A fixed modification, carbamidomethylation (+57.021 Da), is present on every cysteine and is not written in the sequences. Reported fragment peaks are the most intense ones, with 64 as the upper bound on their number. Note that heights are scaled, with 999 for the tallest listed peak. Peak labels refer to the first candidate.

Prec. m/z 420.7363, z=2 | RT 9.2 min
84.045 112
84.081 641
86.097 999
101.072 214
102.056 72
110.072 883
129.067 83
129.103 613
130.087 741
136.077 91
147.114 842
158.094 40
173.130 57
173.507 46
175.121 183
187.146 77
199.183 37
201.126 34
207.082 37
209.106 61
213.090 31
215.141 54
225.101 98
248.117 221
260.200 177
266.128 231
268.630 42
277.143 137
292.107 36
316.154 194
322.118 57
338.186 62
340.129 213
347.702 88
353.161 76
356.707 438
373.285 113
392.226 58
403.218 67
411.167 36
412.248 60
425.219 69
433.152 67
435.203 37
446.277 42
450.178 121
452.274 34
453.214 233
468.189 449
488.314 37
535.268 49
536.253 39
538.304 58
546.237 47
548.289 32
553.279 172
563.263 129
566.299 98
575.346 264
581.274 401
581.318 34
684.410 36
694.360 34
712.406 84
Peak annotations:
mz,ion
84.05,imm(Q-NH3)
84.08,imm(K-NH3)
86.10,imm(L/I)
101.07,a1
110.07,imm(H)
129.10,y1-H2O
130.09,y1-NH3
147.11,y1
225.10,SH internal
260.20,y2
322.12,DSH-H2O internal
338.19,SHI internal
340.13,DSH internal
347.70,y6-H2O^2
356.71,y6^2
373.29,y3
450.18,b4-H2O
453.21,DSHI internal
468.19,b4
553.28,a5
563.26,b5-H2O
581.27,b5
694.36,b6
712.41,y6
Best match: QDSHIIK
Assignment confidence: more likely than not
Alternatives: none

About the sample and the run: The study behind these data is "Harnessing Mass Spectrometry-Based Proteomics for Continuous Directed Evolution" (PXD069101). In terms of species, the sample is from Saccharomyces cerevisiae. Yeast OrthoRep populations carrying the Arabidopsis methionine synthases AtMS1 or AtMS2 were continuously evolved under rising selenomethionine in methionine-free medium. Label-free untargeted proteomics compared evolved with unevolved (starter) populations of each enzyme to assess target enzyme abundance and host methionine metabolic adaptation. Sample conditions: method: nano C18 LC, Orbitrap Fusion DDA, label-free. Digestion was done with trypsin. Acquired with HCD fragmentation.